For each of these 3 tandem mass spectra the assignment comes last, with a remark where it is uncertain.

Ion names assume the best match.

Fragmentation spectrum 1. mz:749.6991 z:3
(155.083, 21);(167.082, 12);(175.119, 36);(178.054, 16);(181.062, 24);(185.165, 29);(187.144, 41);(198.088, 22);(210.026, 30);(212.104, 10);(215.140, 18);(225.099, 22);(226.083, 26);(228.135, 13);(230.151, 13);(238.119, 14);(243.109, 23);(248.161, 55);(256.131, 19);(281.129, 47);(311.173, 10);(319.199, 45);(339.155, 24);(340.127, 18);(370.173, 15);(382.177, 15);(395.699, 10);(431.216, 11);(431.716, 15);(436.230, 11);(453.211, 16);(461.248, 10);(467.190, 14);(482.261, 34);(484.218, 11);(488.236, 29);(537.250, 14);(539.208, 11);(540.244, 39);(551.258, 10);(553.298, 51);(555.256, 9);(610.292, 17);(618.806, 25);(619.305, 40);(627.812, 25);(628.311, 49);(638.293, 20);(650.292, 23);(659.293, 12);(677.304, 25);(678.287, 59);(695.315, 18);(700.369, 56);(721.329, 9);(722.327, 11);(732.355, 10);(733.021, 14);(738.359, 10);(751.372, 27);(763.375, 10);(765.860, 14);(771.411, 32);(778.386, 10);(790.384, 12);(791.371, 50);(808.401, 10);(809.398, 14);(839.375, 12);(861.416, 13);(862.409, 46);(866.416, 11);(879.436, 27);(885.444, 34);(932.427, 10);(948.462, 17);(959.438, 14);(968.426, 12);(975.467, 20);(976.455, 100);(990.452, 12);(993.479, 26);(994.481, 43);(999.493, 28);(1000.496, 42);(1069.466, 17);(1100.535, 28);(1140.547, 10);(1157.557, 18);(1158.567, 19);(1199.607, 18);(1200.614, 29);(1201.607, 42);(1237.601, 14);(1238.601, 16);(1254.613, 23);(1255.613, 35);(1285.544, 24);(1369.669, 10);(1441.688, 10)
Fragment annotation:
internal-PG 155.083
internal-NP 212.104
b(2)-H2O 225.099
b(2)-NH3 226.083
internal-NL 228.135
y(2)-H2O 230.151
internal-PGT-H2O 238.119
b(2) 243.109
y(2) 248.161
internal-PGT 256.131
y(3) 319.199
b(6)-H2O++ 339.155
internal-SDH 340.127
internal-NPGT 370.173
internal-FAY 382.177
b(7)-H2O++ 395.699
b(8)-H2O++ 431.216
internal-HLAN 436.230
internal-LSDH 453.211
y(4) 482.261
internal-PGTNN 484.218
b(9)-H2O++ 488.236
b(10)-NH3++ 537.250
b(5)-H2O 540.244
y(5) 553.298
internal-PGTNNA 555.256
y(12)-H2O++ 618.806
y(12)++ 627.812
b(6)-H2O 677.304
b(6)-NH3 678.287
b(6) 695.315
y(6) 700.369
b(15)-NH3++ 765.860
y(7) 771.411
b(7)-H2O 790.384
b(7)-NH3 791.371
b(7) 808.401
b(8)-H2O 861.416
b(8)-NH3 862.409
b(8) 879.436
y(8) 885.444
b(9)-H2O 975.467
b(9)-NH3 976.455
b(9) 993.479
y(19)-NH3++ 994.481
y(9) 999.493
y(10) 1100.535
y(11)-NH3 1140.547
y(11) 1157.557
y(11) M+1 1158.567
y(12) 1254.613
First choice: QNLSDHLANPGTNNAFAYATK
Confidence in the match: firm
Lower-ranked matches: none close
Molecular formula: C97H147N29O33; Theoretical neutral mass: 2246.0716 Da; Species: Chlamydomonas reinhardtii; Neutral mass: 2246.075 Da; Cleavage: one end was not made by the enzyme

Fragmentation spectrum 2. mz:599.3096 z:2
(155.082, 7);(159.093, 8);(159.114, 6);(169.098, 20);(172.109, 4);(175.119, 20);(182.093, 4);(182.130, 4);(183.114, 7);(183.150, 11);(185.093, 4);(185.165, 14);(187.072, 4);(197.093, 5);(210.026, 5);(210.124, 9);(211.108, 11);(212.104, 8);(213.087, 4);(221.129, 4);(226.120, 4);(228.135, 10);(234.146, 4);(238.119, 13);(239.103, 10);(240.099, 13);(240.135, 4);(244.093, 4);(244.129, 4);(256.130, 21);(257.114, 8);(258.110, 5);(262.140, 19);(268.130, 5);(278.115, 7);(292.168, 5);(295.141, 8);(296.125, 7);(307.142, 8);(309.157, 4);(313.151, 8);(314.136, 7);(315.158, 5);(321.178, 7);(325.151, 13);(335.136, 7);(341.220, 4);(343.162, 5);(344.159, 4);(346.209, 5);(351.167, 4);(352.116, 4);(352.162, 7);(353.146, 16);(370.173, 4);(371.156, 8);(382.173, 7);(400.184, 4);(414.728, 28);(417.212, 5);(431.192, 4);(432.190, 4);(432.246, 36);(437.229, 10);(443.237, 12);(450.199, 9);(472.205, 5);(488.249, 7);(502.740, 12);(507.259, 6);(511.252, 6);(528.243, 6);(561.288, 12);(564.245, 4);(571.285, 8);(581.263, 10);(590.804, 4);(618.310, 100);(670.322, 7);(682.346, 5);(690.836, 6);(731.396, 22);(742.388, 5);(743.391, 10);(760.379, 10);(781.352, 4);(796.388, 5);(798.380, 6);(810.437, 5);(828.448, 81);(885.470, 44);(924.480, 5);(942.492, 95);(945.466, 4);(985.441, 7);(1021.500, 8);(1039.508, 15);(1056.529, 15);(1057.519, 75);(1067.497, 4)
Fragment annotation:
internal-GP 155.082
internal-GE 187.072
internal-GGP 212.104
a(2) 228.135
b(2)-H2O 238.119
b(2)-NH3 239.103
internal-GEG 244.093
y(2)-H2O 244.129
b(2) 256.130
y(2) 262.140
b(3)-H2O 295.141
b(3)-NH3 296.125
b(3) 313.151
b(4)-H2O 352.162
b(4)-NH3 353.146
b(4) 370.173
y(8)++ 414.728
y(4) 432.246
y(9)++ 443.237
b(5)-NH3 450.199
y(5) 561.288
y(6) 618.310
y(7) 731.396
y(8)-H2O 810.437
y(8) 828.448
y(9) 885.470
y(10)-H2O 924.480
y(10) 942.492
y(11)-NH3 1039.508
y(11) 1056.529
First choice: [Acetyl]-VNGGPLGEGLDK
Confidence in the match: speculative
Lower-ranked matches: none close
Neutral mass: 1196.605 Da

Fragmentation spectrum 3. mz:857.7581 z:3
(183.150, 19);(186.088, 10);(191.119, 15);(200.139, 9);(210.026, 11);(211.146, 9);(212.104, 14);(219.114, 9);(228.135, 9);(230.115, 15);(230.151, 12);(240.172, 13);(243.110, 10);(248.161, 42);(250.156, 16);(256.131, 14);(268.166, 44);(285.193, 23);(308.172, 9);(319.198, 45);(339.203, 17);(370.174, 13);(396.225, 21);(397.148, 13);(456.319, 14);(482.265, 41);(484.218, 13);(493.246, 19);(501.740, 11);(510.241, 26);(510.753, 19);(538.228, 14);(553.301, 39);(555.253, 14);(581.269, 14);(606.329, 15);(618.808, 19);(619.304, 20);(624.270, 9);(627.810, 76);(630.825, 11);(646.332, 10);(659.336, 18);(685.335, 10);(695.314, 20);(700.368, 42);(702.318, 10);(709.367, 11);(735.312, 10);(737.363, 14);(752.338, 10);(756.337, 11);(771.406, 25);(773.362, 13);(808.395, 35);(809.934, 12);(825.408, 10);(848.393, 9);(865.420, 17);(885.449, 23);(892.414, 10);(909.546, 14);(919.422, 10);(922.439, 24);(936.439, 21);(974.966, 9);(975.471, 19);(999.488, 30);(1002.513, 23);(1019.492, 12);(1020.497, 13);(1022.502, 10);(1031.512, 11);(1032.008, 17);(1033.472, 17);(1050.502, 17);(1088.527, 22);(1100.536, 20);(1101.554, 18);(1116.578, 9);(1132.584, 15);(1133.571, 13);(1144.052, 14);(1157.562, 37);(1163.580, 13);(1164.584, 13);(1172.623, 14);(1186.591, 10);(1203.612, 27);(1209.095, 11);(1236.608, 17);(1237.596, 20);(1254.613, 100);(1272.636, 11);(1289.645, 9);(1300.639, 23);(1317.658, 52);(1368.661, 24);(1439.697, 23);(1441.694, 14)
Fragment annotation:
internal-PL-CO 183.150
internal-AN 186.088
internal-AF-CO 191.119
internal-NL-CO 200.139
internal-PL 211.146
internal-NP 212.104
internal-AF 219.114
internal-NL 228.135
y(2)-H2O 230.151
a(3) 240.172
internal-QN 243.110
y(2) 248.161
b(3)-H2O 250.156
internal-PGT 256.131
b(3) 268.166
internal-H[Carbamidomethyl]L 308.172
y(3) 319.198
internal-PLQ 339.203
internal-NPGT 370.174
b(4) 396.225
internal-SDH[Carbamidomethyl] 397.148
y(4) 482.265
internal-PGTNN 484.218
b(5)-NH3 493.246
b(9)-NH3++ 501.740
y(5) 553.301
internal-PGTNNA 555.253
b(6)-NH3 606.329
y(12)-H2O++ 618.808
y(12)-NH3++ 619.304
y(12)++ 627.810
b(12)++ 659.336
y(6) 700.368
y(7) 771.406
b(8)-NH3 808.395
b(8) 825.408
y(16)-NH3++ 865.420
y(8) 885.449
b(17)-NH3++ 892.414
y(17)-H2O++ 922.439
y(18)++ 974.966
y(18)++ M+1 975.471
y(9) 999.488
b(9) 1019.492
b(9) M+1 1020.497
y(19)-H2O++ 1022.502
y(19)++ 1031.512
y(19)++ M+1 1032.008
y(20)++ 1088.527
y(10) 1100.536
b(10) 1132.584
y(21)-NH3++ 1144.052
y(11) 1157.562
b(11)-NH3 1186.591
b(11) 1203.612
y(22)++ 1209.095
y(12)-H2O 1236.608
y(12)-NH3 1237.596
y(12) 1254.613
b(12)-NH3 1300.639
b(12) 1317.658
y(13) 1368.661
y(14) 1439.697
First choice: GPLQNLSDH[Carbamidomethyl]LANPGTNNAFAYATK
Confidence in the match: fair
Lower-ranked matches: GPLQNLSD[Carbamidomethyl]HLANPGTNNAFAYATK, speculative
Species: Chlamydomonas reinhardtii; Neutral mass: 2570.252 Da

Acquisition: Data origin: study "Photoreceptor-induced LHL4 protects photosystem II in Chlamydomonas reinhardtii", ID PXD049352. The sample was prepared from Chlamydomonas reinhardtii. Mildly lysed cells crosslinked with DMTMM, thylakoids purified and separated by BN-PAGE; LHL4 bands excised, re-crosslinked, in-gel digested; 180 min LC gradient, Orbitrap Exploris 480, stepped HCD, charge 3-8. Proteins were proteolysed with trypsin. Mass spectrometer: Orbitrap Exploris 480.